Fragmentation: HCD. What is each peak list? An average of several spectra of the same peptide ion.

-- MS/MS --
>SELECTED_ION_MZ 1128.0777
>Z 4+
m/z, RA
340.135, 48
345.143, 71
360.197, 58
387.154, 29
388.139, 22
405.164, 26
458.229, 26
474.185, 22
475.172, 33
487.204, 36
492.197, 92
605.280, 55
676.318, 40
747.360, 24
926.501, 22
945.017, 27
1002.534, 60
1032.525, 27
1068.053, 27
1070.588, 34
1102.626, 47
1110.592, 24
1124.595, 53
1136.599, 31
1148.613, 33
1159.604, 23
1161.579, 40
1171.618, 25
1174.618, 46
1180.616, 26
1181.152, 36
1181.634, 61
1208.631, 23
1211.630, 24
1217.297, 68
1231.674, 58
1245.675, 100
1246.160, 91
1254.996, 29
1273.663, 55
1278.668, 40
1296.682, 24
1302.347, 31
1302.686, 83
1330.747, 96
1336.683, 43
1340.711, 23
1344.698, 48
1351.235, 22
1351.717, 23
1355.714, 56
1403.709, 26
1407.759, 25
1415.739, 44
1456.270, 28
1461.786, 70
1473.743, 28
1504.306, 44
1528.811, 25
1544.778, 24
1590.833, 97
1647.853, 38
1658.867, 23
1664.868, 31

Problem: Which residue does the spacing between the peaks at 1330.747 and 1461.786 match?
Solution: Delta = 131.039; match: methionine (M) (residue mass 131.040).

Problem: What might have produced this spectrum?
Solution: INLTLYRLDEVMEGKLDMLIEPIIQEHQADQLAALSEQE - 99%

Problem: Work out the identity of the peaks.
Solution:
  345.143 int SEQ
  387.154 y3-18
  388.139 y3-17
  405.164 y3
  458.229 int LSEQ
  474.185 y4-18
  475.172 y4-17
  492.197 y4
  605.280 y5
  676.318 y6
  747.360 y7
  945.017 b16^2
  1002.534 b17^2
  1068.053 b18^2
  1102.626 b9
  1124.595 b19^2
  1174.618 b30^3
  1217.297 b31^3
  1231.674 b10
  1254.996 b32^3
  1278.668 b33^3
  1302.347 b34^3
  1302.686 b34^3 M+1
  1330.747 b11
  1461.786 b12
  1590.833 b13
  1647.853 b14

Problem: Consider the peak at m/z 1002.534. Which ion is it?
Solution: The m/z 1002.534 peak is b17^2, meaning the first 17 residues (INLTLYRLDEVMEGKLD), charge 2+.

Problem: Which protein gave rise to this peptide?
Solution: Peptide chain release factor RF1 (prfA, P0A7I0), residues 322 to 360.

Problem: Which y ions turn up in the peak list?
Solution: y3, y4, y5, y6 and y7.